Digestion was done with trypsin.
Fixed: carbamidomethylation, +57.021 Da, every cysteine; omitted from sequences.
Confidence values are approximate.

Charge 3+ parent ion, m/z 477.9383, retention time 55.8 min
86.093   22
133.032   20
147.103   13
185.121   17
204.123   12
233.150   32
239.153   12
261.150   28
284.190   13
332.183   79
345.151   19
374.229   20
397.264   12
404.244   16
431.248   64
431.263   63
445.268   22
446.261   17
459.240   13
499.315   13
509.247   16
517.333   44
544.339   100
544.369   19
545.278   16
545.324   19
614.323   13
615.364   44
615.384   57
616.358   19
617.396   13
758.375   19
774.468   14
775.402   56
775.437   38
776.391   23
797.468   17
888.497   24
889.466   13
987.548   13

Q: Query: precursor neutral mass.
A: First m/z − 1.00728, then × 3: 1430.793 Da.

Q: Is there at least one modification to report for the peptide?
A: No reportable modification.

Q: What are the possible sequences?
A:
* LFLAVLCALVGQK (confidence 0.99)

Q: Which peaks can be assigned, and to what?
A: 431.263 (y4) | 615.384 (y6) | 775.402 (y7) | 987.548 (y9) | 445.268 (b4) | 544.339 (b5) | 888.497 (b8) | 758.375 (y7-17) | 86.093 (Imm-L/I)

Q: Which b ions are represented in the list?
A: b4, b5 and b8.

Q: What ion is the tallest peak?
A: That peak, m/z 544.339, is b5: the first 5 residues (LFLAV), charge 1+.

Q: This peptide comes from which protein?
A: Farnesyl diphosphate synthase (HPATCC43504_01121, A0AAD1G3R2, Helicobacter pylori), residues 53 to 65 (not unique: other genes encoding it, 15).

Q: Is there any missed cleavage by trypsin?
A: None were missed.